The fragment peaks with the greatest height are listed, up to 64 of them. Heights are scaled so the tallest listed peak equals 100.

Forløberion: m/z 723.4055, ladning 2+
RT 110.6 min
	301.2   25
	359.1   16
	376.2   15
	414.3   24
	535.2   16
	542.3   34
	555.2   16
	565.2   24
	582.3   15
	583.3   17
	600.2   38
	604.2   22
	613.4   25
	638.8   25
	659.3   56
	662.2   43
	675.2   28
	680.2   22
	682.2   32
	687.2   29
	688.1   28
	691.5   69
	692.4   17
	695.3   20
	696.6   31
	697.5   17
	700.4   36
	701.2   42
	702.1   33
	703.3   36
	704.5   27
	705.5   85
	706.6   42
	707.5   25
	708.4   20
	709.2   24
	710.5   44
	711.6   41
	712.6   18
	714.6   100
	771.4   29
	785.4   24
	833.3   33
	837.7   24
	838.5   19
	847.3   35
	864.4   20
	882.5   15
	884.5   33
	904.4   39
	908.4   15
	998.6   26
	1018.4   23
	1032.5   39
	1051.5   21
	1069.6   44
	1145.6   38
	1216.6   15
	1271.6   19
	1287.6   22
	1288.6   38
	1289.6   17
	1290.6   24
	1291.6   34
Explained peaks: b1 = 301.2; y2-H2O = 359.1; b2 = 414.3; b3 = 542.3; b4 = 613.4; b5 = 700.4; prec-H2O(2+) = 714.6; b6 = 771.4; y7 = 833.3; b7 = 884.5; y8 = 904.4; b8 = 998.6; y9 = 1032.5; b9 = 1069.6; y10 = 1145.6; b10 = 1271.6
First choice: (tmt)-ALQASALNAW(ox)R - 0.90
Mods: a TMT 6/10/11-plex tag on the N-terminus and oxidation on W10
Formula: C61[13C]4H105N18[15N]O18
Theoretical neutral mass: 1444.7990 Da
Precursor mass error: -1.7 ppm
Bond coverage: 10 of 10
Organism: Mus musculus
Order not shown by the fragments: none

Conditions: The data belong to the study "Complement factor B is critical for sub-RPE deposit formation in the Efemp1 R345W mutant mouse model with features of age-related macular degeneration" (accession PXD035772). The sample was prepared from Mus musculus. Protein digestion was performed with trypsin. Acquired on Orbitrap Fusion Lumos with CID. Fragment masses are of low resolution, good to about 0.5 m/z.